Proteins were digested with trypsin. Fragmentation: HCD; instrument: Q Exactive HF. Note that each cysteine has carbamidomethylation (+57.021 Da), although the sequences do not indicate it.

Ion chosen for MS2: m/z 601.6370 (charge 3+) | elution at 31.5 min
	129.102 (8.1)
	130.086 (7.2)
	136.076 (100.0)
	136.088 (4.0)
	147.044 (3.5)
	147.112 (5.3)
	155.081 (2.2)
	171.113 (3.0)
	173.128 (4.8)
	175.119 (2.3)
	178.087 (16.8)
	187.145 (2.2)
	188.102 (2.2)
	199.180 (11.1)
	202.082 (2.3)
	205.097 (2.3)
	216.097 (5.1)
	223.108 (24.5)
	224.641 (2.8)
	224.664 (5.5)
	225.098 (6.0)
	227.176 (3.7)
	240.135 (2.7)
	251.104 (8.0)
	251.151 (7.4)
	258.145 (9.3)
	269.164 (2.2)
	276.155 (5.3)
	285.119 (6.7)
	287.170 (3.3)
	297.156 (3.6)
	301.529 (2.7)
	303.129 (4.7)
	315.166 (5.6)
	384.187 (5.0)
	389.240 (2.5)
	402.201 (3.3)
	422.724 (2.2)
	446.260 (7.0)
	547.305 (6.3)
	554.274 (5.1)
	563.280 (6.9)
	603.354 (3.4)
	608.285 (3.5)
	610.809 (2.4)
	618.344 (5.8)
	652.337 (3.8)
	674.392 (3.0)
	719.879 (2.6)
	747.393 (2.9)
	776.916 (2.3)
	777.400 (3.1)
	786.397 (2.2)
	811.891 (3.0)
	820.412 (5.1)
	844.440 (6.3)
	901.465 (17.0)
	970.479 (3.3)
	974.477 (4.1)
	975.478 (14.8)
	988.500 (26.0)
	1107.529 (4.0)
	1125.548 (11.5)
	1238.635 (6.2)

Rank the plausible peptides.
* YSNTVLHSGPEATGLEK, probability 0.99

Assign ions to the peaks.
{"y1": 147.112, "y2": 276.155, "y3": 389.240, "y4": 446.260, "y5": 547.305, "y6": 618.344, "y7": 747.393, "y8": 844.440, "y8(2+)": 422.724, "y9": 901.465, "y10": 988.500, "y11": 1125.548, "y11(2+)": 563.280, "y12": 1238.635, "y14(2+)": 719.879, "y16(2+)": 820.412, "b2": 251.104, "y1-18": 129.102, "y1-17": 130.086, "y2-18": 258.145, "y10-18": 970.479, "y11-18": 1107.529, "y11-18(2+)": 554.274, "y12-18(2+)": 610.809, "a2": 223.108, "internal-GP": 155.081, "internal-GL": 171.113, "internal-NT-28": 188.102, "internal-SN": 202.082, "internal-NT": 216.097, "internal-HS": 225.098, "internal-LH": 251.151, "internal-SNT-18": 285.119, "internal-NTV-18": 297.156, "internal-SNT": 303.129, "internal-NTV": 315.166, "internal-SNTV": 402.201, "immonium Y": 136.076}

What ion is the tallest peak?
m/z 136.076 is identified as immonium Y, representing the immonium ion of tyrosine.